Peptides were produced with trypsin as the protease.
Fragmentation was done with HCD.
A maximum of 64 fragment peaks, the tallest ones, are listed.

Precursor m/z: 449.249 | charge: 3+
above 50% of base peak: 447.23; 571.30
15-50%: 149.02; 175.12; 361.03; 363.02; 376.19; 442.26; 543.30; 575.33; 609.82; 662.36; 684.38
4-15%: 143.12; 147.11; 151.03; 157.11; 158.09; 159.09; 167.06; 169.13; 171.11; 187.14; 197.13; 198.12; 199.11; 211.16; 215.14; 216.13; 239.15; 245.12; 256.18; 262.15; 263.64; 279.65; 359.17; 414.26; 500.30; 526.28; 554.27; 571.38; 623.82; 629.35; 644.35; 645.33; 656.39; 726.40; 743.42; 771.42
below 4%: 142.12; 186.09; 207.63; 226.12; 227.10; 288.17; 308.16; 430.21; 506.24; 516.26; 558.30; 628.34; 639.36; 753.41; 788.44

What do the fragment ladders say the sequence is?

Precursor m/z = 449.249, charge = 3+, neutral mass = 1344.725 Da.

y ions, from the C-terminus, starting at water plus a proton (19.018):
y1 175.12: +156.10 = R
y2 262.15: +87.03 = S
y3 376.19: +114.04 = N
y4 447.23: +71.04 = A
y5 575.33: +128.10 = K
y6 662.36: +87.03 = S
Final y -> MH+: 683.37 = a gap, not read here

From the N-terminus, the b series, with one proton (1.007) as its origin:
b2 256.18: +255.17 = a gap consistent with R + V
b3 442.26: +186.08 = W
b4 571.30: +129.04 = E
b5 684.38: +113.08 = L/I

Together the steps give <255.17>WELSKANSR, with each open stretch written as its mass. L is written for L/I.

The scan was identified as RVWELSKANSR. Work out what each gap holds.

RV accounts for the 255.17 gap (calc. 255.170).
The peptide's calculated mass is 1344.726 Da.

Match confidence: 0.99
Interpreted peaks: 157.11: y1-H2O, 158.09: y1-NH3, 159.09: immonium W, 175.12: y1, 186.09: int(AN), 198.12: int(SK-H2O), 216.13: int(SK), 239.15: b2-NH3, 245.12: y2-NH3, 256.18: b2, 262.15: y2, 279.65: y5-NH3 2+, 288.17: y5 2+, 359.17: y3-NH3, 376.19: y3, 414.26: a3, 442.26: b3, 447.23: y4, 543.30: a4, 554.27: b4-NH3, 558.30: y5-NH3, 571.30: b4, 575.33: y5, 644.35: y6-H2O, 645.33: y6-NH3, 656.39: a5, 662.36: y6, 684.38: b5, 753.41: b6-H2O